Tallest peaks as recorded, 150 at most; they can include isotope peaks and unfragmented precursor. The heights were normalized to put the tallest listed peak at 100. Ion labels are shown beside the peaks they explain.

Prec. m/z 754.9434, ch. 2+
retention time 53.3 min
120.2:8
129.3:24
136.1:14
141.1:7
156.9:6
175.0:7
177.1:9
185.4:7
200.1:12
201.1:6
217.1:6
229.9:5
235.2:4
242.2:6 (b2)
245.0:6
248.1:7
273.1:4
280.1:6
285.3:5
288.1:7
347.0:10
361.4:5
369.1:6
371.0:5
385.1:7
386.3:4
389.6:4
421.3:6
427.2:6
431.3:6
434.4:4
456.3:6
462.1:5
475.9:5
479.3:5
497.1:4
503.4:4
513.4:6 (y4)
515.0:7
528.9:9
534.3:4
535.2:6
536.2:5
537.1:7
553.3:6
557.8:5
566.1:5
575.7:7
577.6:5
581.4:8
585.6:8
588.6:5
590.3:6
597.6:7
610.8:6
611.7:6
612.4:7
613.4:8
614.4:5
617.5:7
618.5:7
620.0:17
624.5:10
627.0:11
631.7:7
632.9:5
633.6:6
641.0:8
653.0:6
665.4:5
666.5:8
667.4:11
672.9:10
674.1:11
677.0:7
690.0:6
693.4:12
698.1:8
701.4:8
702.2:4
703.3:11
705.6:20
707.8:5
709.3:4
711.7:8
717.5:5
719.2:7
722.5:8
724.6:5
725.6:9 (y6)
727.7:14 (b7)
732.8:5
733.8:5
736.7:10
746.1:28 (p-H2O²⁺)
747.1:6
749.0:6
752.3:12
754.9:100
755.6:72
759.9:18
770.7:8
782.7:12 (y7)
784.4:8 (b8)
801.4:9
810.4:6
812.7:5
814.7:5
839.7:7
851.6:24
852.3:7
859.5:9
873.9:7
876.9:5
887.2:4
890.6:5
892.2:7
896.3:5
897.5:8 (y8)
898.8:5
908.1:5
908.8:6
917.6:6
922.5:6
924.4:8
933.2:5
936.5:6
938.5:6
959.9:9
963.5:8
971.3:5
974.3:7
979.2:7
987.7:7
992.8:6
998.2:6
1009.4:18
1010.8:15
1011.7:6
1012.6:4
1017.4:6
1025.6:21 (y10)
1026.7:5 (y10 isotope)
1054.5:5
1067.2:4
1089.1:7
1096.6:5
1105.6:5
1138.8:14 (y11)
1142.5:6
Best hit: LKELGADGLVQPLR 0.99
Modifications: none
Formula: C67H117N19O20
Mass error: +0.0 ppm
Matched intensity: 10%
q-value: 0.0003
Order not shown by the fragments: L1-K2, G5-A6, L9-V10, Q11-R14

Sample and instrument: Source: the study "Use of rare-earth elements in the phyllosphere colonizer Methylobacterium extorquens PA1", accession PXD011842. The specimen is from Methylorubrum extorquens PA1. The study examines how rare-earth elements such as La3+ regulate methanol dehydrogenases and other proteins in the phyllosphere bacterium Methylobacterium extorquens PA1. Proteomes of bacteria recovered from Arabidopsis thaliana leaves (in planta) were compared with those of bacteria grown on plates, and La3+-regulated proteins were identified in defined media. Conditions of this sample: strain: PA1; material: bacterial cells; setting: in planta (Arabidopsis thaliana phyllosphere). Proteins were proteolysed with trypsin. Instrument used: Orbitrap Fusion. Fragmentation used: HCD. Fragment tolerance: 0.5 m/z.